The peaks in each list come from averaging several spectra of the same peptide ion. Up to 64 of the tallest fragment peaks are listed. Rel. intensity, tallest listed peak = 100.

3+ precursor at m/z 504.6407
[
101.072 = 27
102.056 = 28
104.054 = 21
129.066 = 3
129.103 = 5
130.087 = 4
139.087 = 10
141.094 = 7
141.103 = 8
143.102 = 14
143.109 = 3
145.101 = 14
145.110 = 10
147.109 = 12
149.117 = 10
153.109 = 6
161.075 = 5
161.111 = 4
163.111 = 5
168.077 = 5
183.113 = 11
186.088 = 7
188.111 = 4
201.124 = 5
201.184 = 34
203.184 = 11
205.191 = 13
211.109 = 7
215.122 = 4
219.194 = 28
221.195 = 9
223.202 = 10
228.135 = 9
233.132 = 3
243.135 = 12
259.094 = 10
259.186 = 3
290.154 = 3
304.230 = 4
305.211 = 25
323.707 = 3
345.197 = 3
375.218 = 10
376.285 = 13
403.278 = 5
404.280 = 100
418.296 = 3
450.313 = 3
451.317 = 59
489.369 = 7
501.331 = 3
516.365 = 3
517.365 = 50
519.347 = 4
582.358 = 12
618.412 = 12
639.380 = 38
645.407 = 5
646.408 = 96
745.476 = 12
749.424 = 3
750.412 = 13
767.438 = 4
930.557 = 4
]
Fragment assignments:
ion	m/z
immonium Q	101.072
immonium E	102.056
immonium M	104.054
int(QG)	186.088
int(VQ)	228.135
int(LE)	243.135
tag ion	305.211
a1	376.285
b1	404.280
y1	451.317
a2	489.369
b2	517.365
y2	582.358
a3	618.412
y3	639.380
b3	646.408
b4	745.476
y4-H2O	749.424
y4-NH3	750.412
y4	767.438
b6	930.557
Possible sequences:
1) [iTRAQ8plex]-VLEVQGMK[iTRAQ8plex] (confidence 99%)
Modified residues: an iTRAQ 8-plex tag on the N-terminus and an iTRAQ 8-plex tag on K8
Formula: C53[13C]14H118N16[15N]2O18S
Cleavages seen: 7 of 7
Species: Escherichia coli
Order not fixed by the main ion series: none

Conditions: Source species: Escherichia coli. These are HCD spectra.